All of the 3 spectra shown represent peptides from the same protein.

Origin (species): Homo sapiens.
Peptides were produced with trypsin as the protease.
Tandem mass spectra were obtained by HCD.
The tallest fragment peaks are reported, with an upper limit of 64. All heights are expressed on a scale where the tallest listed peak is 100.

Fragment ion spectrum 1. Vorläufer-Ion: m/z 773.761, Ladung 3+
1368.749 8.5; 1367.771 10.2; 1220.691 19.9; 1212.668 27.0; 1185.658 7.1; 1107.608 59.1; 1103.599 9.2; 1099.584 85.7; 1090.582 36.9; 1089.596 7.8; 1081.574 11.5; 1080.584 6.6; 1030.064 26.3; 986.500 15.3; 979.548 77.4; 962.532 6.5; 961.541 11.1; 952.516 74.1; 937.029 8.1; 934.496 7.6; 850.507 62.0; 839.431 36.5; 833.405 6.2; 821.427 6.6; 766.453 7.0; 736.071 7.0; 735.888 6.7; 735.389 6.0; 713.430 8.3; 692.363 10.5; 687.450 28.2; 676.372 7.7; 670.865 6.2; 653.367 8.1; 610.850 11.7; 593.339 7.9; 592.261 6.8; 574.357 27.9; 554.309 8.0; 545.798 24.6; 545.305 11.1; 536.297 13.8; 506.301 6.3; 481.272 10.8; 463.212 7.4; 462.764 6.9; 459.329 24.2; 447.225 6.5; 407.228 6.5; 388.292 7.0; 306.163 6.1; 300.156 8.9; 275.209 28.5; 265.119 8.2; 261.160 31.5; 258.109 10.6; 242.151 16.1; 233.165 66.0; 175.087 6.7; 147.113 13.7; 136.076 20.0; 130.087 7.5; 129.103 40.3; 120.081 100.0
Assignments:
- y1 +K, 147.11
- y2 +K, 275.21
- y3 +I, 388.29
- y4 +A, 459.33
- y5 +D, 574.36
- y7 +YL, 850.51
- y8 +E, 979.55
- y9 +Q, 1107.61
- y9^2+, 554.31
- y10 +L, 1220.69
- y10^2+, 610.85
- y11 +F, 1367.77
- y15^2+, 937.03
- y17^2+ +GE, 1030.06
- y18^2+ +F, 1103.60
- y18^3+, 736.07
- b2 +LF, 261.16
- b4 +GE, 447.23
- b6 +KT, 676.37
- b7 +Y, 839.43
- b8 +L, 952.52
- b9 +F, 1099.58
- b10 +L, 1212.67
- b11^2+ +Q, 670.87
- b12^2+ +E, 735.39
- y1-H2O, 129.10
- y1-NH3, 130.09
- y8-H2O, 961.54
- y8-H2O^2+, 481.27
- y9-H2O, 1089.60
- y9-NH3, 1090.58
- y9-H2O^2+, 545.31
- y9-NH3^2+, 545.80
- b7-H2O, 821.43
- b9-H2O, 1081.57
- a2, 233.17
- int(LQ), 242.15
- int(QE), 258.11
- int(TY), 265.12
- int(LDA), 300.16
- int(KTYL), 506.30
- immonium F, 120.08
- immonium Y, 136.08
- b12^2+ isotope, 735.89
Best candidate: LFGEKTYLFLQEYLDAIKK, very strong, 99%

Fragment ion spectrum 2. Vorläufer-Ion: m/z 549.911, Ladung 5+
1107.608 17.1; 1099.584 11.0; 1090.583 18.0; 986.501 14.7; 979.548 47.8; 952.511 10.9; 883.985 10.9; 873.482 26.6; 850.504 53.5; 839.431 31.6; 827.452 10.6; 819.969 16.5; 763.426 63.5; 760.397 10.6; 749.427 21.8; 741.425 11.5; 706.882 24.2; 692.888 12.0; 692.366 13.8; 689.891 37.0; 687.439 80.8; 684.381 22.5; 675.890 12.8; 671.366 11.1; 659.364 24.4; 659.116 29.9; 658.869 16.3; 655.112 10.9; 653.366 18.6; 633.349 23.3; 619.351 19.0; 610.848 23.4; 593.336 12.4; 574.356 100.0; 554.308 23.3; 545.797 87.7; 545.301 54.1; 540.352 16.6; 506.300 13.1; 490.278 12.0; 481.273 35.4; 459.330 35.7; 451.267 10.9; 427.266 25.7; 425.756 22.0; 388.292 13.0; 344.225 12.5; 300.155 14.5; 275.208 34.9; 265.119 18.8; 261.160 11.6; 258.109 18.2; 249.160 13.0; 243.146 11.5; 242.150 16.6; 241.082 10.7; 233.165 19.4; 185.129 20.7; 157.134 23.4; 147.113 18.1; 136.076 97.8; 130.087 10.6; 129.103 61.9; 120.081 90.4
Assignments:
- y1 +K, 147.11
- y2 +K, 275.21
- y3 +I, 388.29
- y4 +A, 459.33
- y5 +D, 574.36
- y6 +L, 687.44
- y6^2+, 344.23
- y7 +Y, 850.50
- y7^2+, 425.76
- y8 +E, 979.55
- y8^2+, 490.28
- y9 +Q, 1107.61
- y9^2+, 554.31
- y10^2+ +L, 610.85
- y11^2+ +F, 684.38
- b2 +IA, 185.13
- b4 +NK, 427.27
- b5 +L, 540.35
- b8 +FGE, 873.48
- b11^2+ +KTY, 633.35
- b12^2+ +L, 689.89
- b13^2+ +F, 763.43
- b14^2+ +L, 819.97
- y1-H2O, 129.10
- y1-NH3, 130.09
- y8-H2O^2+, 481.27
- y9-NH3, 1090.58
- y9-H2O^2+, 545.30
- y9-NH3^2+, 545.80
- a2, 157.13
- int(LF-CO), 233.17
- int(LQ), 242.15
- int(NK), 243.15
- int(QE), 258.11
- int(LF), 261.16
- int(TY), 265.12
- int(LDA), 300.16
- int(KTYL), 506.30
- immonium F, 120.08
- immonium Y, 136.08
Best candidate: IANKLFGEKTYLFLQEYLDAIKK, very strong, 99%

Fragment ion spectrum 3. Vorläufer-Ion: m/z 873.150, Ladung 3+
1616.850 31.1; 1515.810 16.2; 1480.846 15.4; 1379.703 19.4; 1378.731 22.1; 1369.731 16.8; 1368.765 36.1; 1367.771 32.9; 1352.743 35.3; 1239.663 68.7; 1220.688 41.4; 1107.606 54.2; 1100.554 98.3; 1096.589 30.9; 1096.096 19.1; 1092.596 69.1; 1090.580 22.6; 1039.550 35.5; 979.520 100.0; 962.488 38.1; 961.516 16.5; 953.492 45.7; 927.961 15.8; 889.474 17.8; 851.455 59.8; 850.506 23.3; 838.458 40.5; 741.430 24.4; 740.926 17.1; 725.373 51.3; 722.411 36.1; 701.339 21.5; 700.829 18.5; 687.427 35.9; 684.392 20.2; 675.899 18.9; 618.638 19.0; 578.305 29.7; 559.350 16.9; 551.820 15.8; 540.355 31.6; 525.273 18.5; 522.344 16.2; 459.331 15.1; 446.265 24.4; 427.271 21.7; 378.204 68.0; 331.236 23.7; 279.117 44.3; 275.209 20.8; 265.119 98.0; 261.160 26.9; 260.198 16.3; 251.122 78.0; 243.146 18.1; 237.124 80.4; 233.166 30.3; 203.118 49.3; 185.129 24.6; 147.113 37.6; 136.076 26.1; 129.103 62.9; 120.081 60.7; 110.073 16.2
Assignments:
- y1 +K, 147.11
- y2 +I, 260.20
- y3 +A, 331.24
- y4 +D, 446.27
- y5 +L, 559.35
- y6 +Y, 722.41
- y7 +E, 851.46
- y8 +Q, 979.52
- y9 +L, 1092.60
- y10 +F, 1239.66
- y11 +L, 1352.74
- y12 +Y, 1515.81
- y13 +T, 1616.85
- y17^2+, 1039.55
- y18^2+ +L, 1096.10
- b2 +IA, 185.13
- b4 +NK, 427.27
- b5 +L, 540.36
- b6 +F, 687.43
- b10^2+, 551.82
- y1-H2O, 129.10
- y8-H2O, 961.52
- y8-NH3, 962.49
- b5-H2O, 522.34
- int(TYL), 378.20
- int(TYLF), 525.27
- immonium F, 120.08
- immonium Y, 136.08
- y18^2+ isotope, 1096.59
Best candidate: IANKLFGEKTYLFLQEYLDAIK, very strong, 99%

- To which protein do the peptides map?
  Serpin B3 (SERPINB3, P29508).

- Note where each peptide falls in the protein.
  IANKLFGEKTYLFLQEYLDAIK (103-124), IANKLFGEKTYLFLQEYLDAIKK (103-125), LFGEKTYLFLQEYLDAIKK (107-125).

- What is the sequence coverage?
  Coverage = 23/390 residues = 6%.